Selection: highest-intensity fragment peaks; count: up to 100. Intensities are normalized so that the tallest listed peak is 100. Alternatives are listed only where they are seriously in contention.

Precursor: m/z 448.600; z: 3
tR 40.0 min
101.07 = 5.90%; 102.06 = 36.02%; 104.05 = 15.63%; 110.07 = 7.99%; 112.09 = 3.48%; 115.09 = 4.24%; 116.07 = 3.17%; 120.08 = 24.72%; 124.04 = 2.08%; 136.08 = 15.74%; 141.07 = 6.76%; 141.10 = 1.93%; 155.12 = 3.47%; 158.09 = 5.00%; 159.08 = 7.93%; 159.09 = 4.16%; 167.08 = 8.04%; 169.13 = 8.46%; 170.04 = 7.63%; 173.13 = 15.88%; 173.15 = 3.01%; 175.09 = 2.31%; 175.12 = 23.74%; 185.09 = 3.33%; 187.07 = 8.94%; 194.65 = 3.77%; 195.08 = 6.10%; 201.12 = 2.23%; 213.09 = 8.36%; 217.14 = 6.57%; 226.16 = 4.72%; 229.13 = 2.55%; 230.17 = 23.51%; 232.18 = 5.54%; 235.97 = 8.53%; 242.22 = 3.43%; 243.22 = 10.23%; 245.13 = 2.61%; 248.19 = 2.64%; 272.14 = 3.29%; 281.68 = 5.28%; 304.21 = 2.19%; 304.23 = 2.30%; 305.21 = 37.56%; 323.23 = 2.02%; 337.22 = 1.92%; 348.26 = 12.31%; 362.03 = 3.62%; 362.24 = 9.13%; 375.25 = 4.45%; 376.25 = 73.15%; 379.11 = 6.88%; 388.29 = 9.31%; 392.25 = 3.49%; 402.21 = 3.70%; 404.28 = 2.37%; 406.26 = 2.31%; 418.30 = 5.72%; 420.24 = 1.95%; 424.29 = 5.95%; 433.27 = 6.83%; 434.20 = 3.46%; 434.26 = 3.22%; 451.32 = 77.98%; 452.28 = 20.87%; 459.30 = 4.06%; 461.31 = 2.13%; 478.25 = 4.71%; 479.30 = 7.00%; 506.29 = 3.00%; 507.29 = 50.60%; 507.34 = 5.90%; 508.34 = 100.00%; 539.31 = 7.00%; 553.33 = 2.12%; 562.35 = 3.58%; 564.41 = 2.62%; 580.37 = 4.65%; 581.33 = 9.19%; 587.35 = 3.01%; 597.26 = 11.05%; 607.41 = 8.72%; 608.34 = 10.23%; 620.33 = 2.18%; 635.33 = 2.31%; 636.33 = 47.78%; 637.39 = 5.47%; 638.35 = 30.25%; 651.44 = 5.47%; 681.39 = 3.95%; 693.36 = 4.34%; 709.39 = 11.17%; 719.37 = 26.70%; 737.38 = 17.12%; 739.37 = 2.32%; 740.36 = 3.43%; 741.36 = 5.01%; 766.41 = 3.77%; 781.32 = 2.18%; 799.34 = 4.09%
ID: (tmtpro)-AMETVGK(tmtpro)
Est. probability: 0.90
Alternatives: -
Modifications: a TMTpro tag on the N-terminus and a TMTpro tag on K7; Neutral mass: 1342.778 Da
Peak assignments:
- 102.06: imm. E
- 104.05: imm. M
- 173.13: int. TV-CO
- 201.12: int. TV
- 226.16: y1 2+
- 304.21: y3 2+
- 305.21: intact tag
- 348.26: a1
- 376.25: b1
- 451.32: y1
- 479.30: a2
- 507.29: b2
- 508.34: y2
- 607.41: y3
- 608.34: a3
- 636.33: b3
- 709.39: a4
- 719.37: b4-H2O
- 737.38: b4

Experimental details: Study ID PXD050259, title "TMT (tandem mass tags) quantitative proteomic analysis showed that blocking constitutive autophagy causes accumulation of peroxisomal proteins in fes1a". This sample is of Arabidopsis thaliana origin. The sample: material: seedlings; medium: MS solid medium. The peptides result from digestion with trypsin. Tandem mass spectra were obtained on Q Exactive HF by means of HCD fragmentation.